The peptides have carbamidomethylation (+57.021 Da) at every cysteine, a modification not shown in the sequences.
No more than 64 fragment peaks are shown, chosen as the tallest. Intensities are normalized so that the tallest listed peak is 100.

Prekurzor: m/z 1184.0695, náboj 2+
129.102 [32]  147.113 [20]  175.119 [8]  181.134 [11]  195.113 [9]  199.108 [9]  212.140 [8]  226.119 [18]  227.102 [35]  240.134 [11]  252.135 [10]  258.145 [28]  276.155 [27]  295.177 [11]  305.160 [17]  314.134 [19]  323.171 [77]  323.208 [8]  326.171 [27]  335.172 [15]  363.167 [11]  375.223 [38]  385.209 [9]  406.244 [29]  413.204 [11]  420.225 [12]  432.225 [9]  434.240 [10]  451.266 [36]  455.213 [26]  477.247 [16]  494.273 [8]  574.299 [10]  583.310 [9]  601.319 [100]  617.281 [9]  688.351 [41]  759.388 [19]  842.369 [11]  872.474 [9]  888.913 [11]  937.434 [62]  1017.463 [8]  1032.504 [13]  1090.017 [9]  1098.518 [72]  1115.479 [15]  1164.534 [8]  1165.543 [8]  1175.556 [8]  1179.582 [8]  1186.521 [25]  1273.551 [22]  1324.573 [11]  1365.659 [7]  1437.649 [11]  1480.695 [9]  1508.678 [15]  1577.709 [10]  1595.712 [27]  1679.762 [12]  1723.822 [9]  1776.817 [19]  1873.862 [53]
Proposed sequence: [Carbamyl]-KPPQPPGPCWFCLASPEVEK, firm
Formula: C107H159N27O30S2
Calculated mass: 2366.1188 Da
Precursor mass error: +2.4 ppm
Protein: CWF19-like protein 1 (CWF19L1, Q69YN2)
Position in protein: 320-339
Precursor neutral mass: 2366.124 Da
Order not shown by the fragments: P2-Q4, P6-C9, P16-E17
Identified fragments:
129.102	y1-H2O
147.113	y1
195.113	int PP
199.108	int PE-CO
226.119	int PQ
227.102	int PE
252.135	b2-NH3
258.145	y2-H2O
276.155	y2
314.134	int SPE
323.171	int PPQ
326.171	int PEV
375.223	y3
413.204	int SPEV
420.225	int PPQP
455.213	int PEVE
477.247	b4-NH3
494.273	b4
574.299	b5-NH3
583.310	y5-H2O
601.319	y5
688.351	y6
759.388	y7
872.474	y8
888.913	y15²⁺
937.434	y16²⁺
1032.504	y9
1098.518	y19²⁺
1175.556	prec-NH3²⁺
1179.582	y10
1365.659	y11
1776.817	y15
1873.862	y16

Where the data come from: The sample was prepared from Homo sapiens. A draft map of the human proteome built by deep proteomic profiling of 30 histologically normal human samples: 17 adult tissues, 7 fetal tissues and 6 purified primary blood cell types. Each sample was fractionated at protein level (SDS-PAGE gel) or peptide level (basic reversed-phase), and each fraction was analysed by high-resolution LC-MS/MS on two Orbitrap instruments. Sample details: clinical group: histologically normal; time: adult; material: CD4+ T cells; extract: basic reversed-phase peptide fractionation; method: basic reversed-phase fractionation, LTQ Orbitrap Elite; fraction: 14. Protease: trypsin. Fragmentation type: HCD.